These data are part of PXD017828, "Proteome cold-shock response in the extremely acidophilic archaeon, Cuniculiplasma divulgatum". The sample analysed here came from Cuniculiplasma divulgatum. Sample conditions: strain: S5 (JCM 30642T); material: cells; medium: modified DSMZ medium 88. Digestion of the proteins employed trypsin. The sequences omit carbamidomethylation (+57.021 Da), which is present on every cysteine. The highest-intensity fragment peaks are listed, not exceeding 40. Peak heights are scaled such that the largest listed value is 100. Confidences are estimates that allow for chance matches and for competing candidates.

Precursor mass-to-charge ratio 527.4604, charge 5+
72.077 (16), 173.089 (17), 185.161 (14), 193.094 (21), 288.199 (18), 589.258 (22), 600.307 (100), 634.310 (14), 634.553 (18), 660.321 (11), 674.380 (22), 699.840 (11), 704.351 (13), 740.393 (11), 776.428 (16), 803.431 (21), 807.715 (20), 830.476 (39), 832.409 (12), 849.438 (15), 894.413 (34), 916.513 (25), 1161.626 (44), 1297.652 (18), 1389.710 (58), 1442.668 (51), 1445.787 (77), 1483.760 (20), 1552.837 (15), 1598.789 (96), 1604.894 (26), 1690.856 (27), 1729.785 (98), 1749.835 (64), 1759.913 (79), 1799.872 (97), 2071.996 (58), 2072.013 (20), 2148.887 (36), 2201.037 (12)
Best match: VLGYEPEAAHHEVSFGQHEIDLR
Probability correct: 60%
Other contenders: -
Precursor neutral mass: 2632.266 Da
Fragment ions:
288.199	y2
2071.996	y18
2201.037	y19
807.715	y21³⁺
185.161	a2